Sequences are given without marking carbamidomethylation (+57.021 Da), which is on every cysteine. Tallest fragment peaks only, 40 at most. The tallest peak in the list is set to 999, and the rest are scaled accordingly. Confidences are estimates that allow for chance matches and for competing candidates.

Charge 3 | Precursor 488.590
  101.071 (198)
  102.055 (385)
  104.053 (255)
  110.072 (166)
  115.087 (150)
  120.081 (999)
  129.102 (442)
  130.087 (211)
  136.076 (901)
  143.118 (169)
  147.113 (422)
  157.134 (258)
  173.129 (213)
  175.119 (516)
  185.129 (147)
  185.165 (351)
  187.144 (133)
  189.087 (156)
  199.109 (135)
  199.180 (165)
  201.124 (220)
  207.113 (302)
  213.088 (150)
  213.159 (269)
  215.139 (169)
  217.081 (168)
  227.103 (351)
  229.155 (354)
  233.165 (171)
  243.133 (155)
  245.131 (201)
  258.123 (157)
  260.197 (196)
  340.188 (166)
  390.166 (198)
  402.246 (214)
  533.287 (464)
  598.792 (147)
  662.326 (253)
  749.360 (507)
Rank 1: IVYPEISEMQVR (prob. 99%)
PTMs: none; Elemental formula: C65H106N16O20S; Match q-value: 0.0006; Observed mass: 1462.748 Da
Assignments:
  101.071 (198) immonium Q
  102.055 (385) immonium E
  104.053 (255) immonium M
  110.072 (166) ?
  115.087 (150) ?
  120.081 (999) ?
  129.102 (442) ?
  130.087 (211) ?
  136.076 (901) immonium Y
  143.118 (169) ?
  147.113 (422) ?
  157.134 (258) ?
  173.129 (213) ?
  175.119 (516) y1
  185.129 (147) ?
  185.165 (351) a2
  187.144 (133) ?
  189.087 (156) ?
  199.109 (135) ?
  199.180 (165) ?
  201.124 (220) ?
  207.113 (302) ?
  213.088 (150) ?
  213.159 (269) b2
  215.139 (169) ?
  217.081 (168) ?
  227.103 (351) ?
  229.155 (354) ?
  233.165 (171) ?
  243.133 (155) ?
  245.131 (201) ?
  258.123 (157) ?
  260.197 (196) ?
  340.188 (166) internal PEI
  390.166 (198) internal YPE
  402.246 (214) y3
  533.287 (464) y4
  598.792 (147) ?
  662.326 (253) y5
  749.360 (507) y6

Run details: Biological source: Giardia lamblia ATCC 50803. The sample was digested using trypsin. MS/MS on Q Exactive Plus, fragmentation by HCD.